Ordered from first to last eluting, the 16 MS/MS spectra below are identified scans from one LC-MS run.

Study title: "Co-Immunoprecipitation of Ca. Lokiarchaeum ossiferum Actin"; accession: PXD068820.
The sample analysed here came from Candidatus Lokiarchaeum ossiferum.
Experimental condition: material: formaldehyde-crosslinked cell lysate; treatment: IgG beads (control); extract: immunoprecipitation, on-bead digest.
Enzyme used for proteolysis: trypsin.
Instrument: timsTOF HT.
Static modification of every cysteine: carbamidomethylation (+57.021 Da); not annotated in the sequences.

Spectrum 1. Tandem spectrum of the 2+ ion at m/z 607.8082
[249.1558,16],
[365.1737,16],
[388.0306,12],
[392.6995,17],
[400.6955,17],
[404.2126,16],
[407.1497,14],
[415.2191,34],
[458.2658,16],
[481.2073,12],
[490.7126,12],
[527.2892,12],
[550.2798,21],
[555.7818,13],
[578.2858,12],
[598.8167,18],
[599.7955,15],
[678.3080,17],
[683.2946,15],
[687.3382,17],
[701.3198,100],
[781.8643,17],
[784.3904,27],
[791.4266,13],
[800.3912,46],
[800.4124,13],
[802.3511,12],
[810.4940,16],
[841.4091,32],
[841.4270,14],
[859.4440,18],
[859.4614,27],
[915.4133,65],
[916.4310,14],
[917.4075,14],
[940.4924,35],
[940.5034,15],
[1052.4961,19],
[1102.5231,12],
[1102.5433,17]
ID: LSVDVGEENPR
How sure: 90%
Annotation:
400.70,y7^2
415.22,b4
701.32,y6
800.39,y7
915.41,y8

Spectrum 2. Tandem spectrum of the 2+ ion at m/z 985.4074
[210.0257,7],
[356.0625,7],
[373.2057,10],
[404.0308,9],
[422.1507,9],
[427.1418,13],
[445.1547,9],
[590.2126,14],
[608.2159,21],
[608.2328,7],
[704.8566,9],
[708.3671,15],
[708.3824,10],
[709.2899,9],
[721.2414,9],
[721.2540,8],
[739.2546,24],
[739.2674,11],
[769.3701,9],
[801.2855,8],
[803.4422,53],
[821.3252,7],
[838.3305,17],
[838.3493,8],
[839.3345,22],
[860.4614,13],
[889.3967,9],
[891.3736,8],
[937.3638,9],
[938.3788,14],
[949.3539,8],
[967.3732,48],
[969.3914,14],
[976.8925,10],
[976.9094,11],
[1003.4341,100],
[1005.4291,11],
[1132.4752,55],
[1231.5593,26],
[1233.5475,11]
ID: EGEEYMVEPNMQCPEK
How sure: 90%
Annotation:
373.21,y3
427.14,b4-H2O
445.15,b4
590.21,b5-H2O
608.22,b5
721.25,b6-H2O
739.25,b6
838.33,b7
949.35,b8-H2O
967.37,b8
976.89,p-NH3^2
1003.43,y8
1132.48,y9
1231.56,y10

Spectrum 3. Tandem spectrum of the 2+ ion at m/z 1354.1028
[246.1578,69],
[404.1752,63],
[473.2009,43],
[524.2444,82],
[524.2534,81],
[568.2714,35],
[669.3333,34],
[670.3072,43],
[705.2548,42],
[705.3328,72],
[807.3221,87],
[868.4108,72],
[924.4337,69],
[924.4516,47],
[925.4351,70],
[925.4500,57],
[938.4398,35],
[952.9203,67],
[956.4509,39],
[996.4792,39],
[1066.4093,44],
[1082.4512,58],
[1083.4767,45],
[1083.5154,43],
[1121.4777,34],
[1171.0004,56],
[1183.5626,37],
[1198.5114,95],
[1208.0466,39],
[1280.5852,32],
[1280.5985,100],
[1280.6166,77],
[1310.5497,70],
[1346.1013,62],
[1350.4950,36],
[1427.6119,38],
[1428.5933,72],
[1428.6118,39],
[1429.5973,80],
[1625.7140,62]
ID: SSQTSTISYQDNDPSTAGIETYDAR
How sure: 90%
Annotation:
246.16,y2
404.18,b4
473.20,b5-H2O
524.24,y4
705.33,b7
924.43,y8
925.44,y8 13C
1083.48,b10
1183.56,y11
1198.51,b11
1280.62,y12
1427.61,b13
1428.61,b13 13C

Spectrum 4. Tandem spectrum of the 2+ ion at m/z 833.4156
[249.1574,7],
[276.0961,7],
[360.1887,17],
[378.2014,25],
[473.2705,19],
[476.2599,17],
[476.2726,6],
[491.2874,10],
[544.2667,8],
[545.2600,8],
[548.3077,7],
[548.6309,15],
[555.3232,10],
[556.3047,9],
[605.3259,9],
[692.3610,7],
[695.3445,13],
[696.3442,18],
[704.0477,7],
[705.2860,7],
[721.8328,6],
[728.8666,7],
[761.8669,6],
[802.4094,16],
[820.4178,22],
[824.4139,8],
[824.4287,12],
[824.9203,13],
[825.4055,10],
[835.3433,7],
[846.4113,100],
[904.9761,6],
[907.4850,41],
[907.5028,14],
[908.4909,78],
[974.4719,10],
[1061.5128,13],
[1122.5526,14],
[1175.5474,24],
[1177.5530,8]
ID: YITLNSQPDGTFPGR
How sure: 99%
Annotation:
249.16,a2
360.19,b3-H2O
378.20,b3
473.27,b4-H2O
476.26,y4
491.29,b4
605.33,b5
692.36,b6
695.34,y13^2
802.41,b7-H2O
820.42,b7
824.41,p-H2O^2
824.92,p-H2O^2 13C
846.41,y8
974.47,y9
1061.51,y10
1175.55,y11

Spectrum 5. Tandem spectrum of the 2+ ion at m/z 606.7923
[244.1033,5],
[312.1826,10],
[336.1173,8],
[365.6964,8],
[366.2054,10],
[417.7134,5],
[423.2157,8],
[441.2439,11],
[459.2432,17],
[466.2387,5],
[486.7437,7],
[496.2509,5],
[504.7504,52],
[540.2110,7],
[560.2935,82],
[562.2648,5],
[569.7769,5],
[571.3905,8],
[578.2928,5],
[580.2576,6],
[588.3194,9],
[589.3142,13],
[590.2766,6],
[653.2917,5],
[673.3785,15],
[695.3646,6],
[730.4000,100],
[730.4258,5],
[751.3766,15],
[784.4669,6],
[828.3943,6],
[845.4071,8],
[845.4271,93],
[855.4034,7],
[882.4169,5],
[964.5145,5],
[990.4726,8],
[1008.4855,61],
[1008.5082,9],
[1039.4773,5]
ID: GFYDGLTFHR
How sure: 99%
Annotation:
312.18,y2
336.12,int(YDG)
365.70,y6^2
423.22,y7^2
459.24,y3
504.75,y8^2
540.21,b5
560.29,y4
569.78,y9-NH3^2
578.29,y9^2
653.29,b6
673.38,y5
730.40,y6
828.39,y7-NH3
845.43,y7
990.47,y8-H2O
1008.49,y8

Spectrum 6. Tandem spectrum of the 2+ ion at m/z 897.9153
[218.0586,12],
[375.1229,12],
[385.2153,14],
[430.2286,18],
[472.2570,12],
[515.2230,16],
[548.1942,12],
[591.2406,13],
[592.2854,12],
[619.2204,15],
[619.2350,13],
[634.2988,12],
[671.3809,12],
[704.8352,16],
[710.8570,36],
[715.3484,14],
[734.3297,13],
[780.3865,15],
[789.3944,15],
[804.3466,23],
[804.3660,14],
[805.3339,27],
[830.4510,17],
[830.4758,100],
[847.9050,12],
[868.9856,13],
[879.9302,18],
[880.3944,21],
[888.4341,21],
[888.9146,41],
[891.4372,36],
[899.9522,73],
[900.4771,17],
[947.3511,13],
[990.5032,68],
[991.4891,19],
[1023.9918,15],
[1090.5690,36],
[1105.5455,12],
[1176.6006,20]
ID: GCGLCASVCPSSAISIR
How sure: 90%
Annotation:
218.06,b2
548.19,b5
591.24,a6
619.24,b6
780.39,y15-H2O^2
789.39,y15^2
805.33,b8
830.48,y8
888.91,p-H2O^2
947.35,b9-H2O
990.50,y9
1176.60,y11

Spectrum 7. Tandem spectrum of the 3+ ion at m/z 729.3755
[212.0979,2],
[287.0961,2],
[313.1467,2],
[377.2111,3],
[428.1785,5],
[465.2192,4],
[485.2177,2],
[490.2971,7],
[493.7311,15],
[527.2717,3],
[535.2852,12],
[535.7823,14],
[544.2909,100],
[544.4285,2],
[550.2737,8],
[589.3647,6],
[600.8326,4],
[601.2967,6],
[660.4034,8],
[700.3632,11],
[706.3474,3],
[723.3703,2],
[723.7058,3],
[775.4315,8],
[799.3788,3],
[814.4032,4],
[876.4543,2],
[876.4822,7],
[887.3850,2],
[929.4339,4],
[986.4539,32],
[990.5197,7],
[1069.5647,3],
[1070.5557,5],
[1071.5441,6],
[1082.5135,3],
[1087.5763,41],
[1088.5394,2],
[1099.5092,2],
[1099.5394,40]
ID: DRTDLVNDGLPNTDAVLTTR
How sure: 99%
Annotation:
377.21,y3
428.18,int(PNTD)
465.22,b8^2
485.22,b9-NH3^2
490.30,y4
493.73,b9^2
535.29,y10-H2O^2
535.78,y10-NH3^2
544.29,y10^2
550.27,b10^2
589.36,y5
600.83,y11^2
601.30,b5
660.40,y6
700.36,b6
706.35,b13^2
723.37,p-H2O^3
723.71,p-NH3^3
775.43,y7
799.38,b15^2
814.40,b7
876.48,y8
929.43,b8
986.45,b9
990.52,y9
1069.56,y10-H2O
1070.56,y10-NH3
1071.54,a10
1082.51,b10-NH3
1087.58,y10
1099.54,b10

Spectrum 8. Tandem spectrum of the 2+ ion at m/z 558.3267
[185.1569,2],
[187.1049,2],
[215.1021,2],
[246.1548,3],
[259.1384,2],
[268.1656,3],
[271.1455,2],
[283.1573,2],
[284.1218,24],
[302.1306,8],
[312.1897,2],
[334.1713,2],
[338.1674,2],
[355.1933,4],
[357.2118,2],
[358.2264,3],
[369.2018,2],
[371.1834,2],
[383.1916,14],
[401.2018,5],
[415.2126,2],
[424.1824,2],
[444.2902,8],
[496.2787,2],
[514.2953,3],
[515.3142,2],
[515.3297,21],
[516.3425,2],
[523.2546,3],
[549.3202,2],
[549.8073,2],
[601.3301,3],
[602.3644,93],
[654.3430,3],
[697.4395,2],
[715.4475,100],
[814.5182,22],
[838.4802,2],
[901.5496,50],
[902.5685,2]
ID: DVSVISAVVAR
How sure: 99%
Annotation:
187.10,a2
215.10,b2
246.15,y2
284.12,b3-H2O
302.13,b3
357.21,int(SAVV)
358.23,y7^2
383.19,b4-H2O
401.20,b4
444.29,y4
496.28,b5-H2O
514.30,b5
515.33,y5
549.32,p-H2O^2
549.81,p-NH3^2
601.33,b6
602.36,y6
654.34,b7-H2O
697.44,y7-H2O
715.45,y7
814.52,y8
901.55,y9

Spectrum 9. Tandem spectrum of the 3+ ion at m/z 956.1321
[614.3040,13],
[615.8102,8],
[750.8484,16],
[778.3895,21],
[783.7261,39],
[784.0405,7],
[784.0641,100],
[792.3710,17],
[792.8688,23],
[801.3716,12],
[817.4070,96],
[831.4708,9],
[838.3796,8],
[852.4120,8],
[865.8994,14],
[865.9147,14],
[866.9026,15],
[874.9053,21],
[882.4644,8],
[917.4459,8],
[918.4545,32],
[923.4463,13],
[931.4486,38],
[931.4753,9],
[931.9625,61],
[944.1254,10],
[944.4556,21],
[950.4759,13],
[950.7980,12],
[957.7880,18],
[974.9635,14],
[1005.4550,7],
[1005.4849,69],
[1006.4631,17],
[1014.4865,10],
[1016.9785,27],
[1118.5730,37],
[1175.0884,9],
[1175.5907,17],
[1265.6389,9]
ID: MHYVQNQLGGVSDATFISTPDETISR
How sure: 90%
Annotation:
614.30,b11^2
750.85,b14^2
792.37,b15-H2O^2
792.87,b15-NH3^2
801.37,b15^2
817.41,y7
865.90,b16-H2O^2
874.91,b16^2
918.45,y8
931.45,b17^2
974.96,b18^2
1005.48,y9
1014.49,b8
1016.98,b19-NH3^2
1118.57,y10
1265.64,y11

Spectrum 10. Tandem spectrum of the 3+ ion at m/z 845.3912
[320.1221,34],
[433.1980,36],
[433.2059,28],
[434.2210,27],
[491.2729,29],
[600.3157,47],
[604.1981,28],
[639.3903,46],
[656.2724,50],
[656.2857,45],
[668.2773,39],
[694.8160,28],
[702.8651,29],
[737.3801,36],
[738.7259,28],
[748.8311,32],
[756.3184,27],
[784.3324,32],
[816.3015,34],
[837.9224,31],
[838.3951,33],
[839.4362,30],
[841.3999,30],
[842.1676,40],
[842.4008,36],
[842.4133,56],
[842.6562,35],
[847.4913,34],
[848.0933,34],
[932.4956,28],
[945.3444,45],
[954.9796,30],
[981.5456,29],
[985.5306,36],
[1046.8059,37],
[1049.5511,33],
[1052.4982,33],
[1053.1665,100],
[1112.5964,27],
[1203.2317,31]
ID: RNVVGIVENMSGFSVECPDCHK
How sure: 90%
Annotation:
491.27,b9^2
600.32,b11^2
639.39,b6
656.29,y5
668.28,y11^2
816.30,y6
945.34,y7
981.55,b9
1112.60,b10

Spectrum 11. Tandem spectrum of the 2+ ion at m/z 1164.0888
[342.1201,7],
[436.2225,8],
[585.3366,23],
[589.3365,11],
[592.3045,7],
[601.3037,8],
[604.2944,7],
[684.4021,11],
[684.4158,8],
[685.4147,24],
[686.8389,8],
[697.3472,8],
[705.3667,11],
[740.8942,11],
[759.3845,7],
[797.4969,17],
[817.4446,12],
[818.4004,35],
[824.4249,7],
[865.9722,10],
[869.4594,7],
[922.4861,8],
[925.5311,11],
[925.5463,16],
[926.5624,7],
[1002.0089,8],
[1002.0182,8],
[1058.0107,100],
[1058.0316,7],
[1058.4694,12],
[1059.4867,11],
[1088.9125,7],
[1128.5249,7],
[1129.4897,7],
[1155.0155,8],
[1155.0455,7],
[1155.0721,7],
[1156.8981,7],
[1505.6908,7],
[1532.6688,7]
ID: VIPQFVIQGGCPNGTGTGGPGWK
How sure: 90%
Annotation:
585.34,b5
601.30,y6
684.40,b6
759.38,y8
797.50,b7
925.55,b8
1058.01,y21^2
1128.52,y12
1155.07,p-H2O^2

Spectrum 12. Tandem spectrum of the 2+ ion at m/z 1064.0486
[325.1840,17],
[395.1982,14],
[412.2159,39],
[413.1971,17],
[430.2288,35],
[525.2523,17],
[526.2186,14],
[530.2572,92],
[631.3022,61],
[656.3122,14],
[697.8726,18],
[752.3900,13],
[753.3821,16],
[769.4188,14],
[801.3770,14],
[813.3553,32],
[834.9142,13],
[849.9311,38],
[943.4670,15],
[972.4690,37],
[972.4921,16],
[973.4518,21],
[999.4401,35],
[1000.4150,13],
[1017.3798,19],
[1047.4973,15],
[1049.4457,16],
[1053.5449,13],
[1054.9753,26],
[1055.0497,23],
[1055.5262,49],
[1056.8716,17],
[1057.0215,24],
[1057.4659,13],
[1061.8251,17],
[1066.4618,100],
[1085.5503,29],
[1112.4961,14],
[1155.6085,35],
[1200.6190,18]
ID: QITSPEICIINGGITPEER
How sure: 90%
Annotation:
325.18,b3-H2O
412.22,b4-H2O
413.20,b4-NH3
430.23,b4
530.26,y4
631.30,y5
656.31,b6
752.39,b7-NH3
769.42,b7
943.47,y17^2
972.47,y9
1055.05,p-H2O^2
1055.53,p-NH3^2
1085.55,y10
1155.61,b10

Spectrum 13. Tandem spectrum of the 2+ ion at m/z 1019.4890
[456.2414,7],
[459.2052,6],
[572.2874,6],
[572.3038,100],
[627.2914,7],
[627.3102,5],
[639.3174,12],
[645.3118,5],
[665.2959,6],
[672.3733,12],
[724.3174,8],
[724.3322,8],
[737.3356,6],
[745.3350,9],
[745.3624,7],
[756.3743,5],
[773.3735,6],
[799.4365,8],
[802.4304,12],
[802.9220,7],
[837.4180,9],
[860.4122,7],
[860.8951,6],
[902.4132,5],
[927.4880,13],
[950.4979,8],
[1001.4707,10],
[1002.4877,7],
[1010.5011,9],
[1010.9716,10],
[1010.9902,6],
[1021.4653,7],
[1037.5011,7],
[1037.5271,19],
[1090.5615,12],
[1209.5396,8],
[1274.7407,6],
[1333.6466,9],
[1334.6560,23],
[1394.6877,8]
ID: IDETSVQEVSLLNDFNSK
How sure: 90%
Annotation:
459.21,b4
627.29,b6-H2O
645.31,b6
724.33,y6
773.37,b7
837.42,y7
902.41,b8
950.50,y8
1001.47,b9
1010.50,p-H2O^2
1010.99,p-NH3^2
1037.53,y9

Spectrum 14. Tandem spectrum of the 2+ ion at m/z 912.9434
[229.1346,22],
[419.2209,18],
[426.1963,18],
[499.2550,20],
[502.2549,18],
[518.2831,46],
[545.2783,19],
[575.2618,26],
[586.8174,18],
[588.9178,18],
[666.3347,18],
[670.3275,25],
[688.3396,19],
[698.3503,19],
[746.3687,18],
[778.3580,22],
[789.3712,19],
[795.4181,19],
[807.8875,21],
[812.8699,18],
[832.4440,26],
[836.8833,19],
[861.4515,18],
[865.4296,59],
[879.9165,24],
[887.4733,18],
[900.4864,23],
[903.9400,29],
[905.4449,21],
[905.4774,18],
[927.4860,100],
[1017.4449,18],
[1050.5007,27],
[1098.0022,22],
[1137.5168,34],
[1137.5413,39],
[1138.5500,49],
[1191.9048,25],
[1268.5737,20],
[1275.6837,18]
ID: ISIDQMSNAAFEELEK
How sure: 90%
Annotation:
518.28,y4
670.33,b6-H2O
688.34,b6
812.87,y14^2
865.43,y7
903.94,p-H2O^2
1050.50,y9
1137.54,y10
1138.55,y10 13C
1268.57,y11

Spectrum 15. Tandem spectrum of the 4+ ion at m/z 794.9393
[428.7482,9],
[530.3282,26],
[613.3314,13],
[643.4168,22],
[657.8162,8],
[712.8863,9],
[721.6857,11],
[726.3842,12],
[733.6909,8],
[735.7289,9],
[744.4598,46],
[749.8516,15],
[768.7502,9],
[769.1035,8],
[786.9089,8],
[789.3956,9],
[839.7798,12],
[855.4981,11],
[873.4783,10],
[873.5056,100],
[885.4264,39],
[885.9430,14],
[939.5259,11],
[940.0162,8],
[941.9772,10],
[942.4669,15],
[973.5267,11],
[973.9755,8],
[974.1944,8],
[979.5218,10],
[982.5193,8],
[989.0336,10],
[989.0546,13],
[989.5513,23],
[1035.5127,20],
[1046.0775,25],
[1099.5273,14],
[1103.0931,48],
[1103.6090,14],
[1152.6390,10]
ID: IKPPYPAVSGLWDRPTVVNNVETIAQLAK
How sure: 90%
Annotation:
428.75,y8-NH3^2
530.33,y5
643.42,y6
712.89,b13^2
735.73,b20^3
744.46,y7
768.75,b21^3
855.50,y8-H2O
873.51,y8
939.53,b17^2
989.05,b18^2
989.55,b18^2 13C
1046.08,b19^2
1103.09,b20^2
1103.61,y20-H2O^2
1152.64,b21^2

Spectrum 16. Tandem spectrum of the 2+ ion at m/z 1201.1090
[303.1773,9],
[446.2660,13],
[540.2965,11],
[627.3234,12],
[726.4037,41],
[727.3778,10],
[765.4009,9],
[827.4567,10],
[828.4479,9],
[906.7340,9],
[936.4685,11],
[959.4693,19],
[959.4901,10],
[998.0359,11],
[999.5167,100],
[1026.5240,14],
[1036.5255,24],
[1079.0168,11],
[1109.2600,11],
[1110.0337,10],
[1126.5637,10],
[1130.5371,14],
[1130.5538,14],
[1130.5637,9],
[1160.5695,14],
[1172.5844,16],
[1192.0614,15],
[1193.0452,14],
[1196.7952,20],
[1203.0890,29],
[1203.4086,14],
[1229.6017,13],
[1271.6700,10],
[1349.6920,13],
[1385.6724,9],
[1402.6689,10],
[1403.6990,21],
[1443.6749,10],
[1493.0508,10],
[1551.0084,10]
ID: ELSPSLVTMDVVMPGDNGIEAVK
How sure: 90%
Annotation:
446.27,y4
627.32,b6
726.40,b7
827.46,b8
999.52,y10
1036.53,y20^2
1130.55,y11
1172.58,b11
1229.60,y12
1271.67,b12
1402.67,b13